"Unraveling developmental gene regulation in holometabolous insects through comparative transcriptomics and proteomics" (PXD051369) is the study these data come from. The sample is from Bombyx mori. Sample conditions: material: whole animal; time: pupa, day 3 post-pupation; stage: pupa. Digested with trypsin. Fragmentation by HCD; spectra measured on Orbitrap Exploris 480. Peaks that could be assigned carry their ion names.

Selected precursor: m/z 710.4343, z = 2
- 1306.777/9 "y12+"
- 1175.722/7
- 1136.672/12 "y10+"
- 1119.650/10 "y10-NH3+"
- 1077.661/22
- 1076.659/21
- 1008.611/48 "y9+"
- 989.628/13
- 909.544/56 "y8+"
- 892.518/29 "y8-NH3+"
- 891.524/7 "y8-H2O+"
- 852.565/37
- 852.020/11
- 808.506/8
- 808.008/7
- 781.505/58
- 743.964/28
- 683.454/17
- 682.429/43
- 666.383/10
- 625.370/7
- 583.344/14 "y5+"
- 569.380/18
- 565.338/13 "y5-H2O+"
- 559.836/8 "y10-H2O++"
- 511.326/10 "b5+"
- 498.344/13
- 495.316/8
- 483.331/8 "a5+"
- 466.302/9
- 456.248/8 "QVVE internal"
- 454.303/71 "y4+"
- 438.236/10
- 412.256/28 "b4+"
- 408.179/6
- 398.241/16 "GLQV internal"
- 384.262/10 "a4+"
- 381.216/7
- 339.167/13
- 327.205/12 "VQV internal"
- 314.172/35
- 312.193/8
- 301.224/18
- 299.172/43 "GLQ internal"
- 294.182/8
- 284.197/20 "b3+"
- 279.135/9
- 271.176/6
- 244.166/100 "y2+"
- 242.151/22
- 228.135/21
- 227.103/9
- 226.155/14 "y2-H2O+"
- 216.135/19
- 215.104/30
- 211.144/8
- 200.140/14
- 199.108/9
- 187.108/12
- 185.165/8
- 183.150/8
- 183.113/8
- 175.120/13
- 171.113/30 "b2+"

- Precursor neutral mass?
  1418.854 Da, calculated as (m/z − 1.00728) × 2.

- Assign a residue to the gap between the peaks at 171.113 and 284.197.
  The gap comes to 113.084. The residue that fits is leucine or isoleucine (L/I), residue mass 113.084.

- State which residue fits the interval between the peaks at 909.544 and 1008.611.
  Observed 99.067, residue mass 99.068, matched to valine (V).

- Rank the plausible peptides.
  IGLQVQVVEPLPK (confidence 99%)
Likely also present: VDVISKPTLVSHAVIAPILR [z=3] - y1+ (175.12) | b2+ (215.10) | b3+ (314.17) | y4+ (498.34) | y5+ (569.38) | y8+ (852.57) | y9+ (989.63) | y10+ (1076.66) | y11+ (1175.72)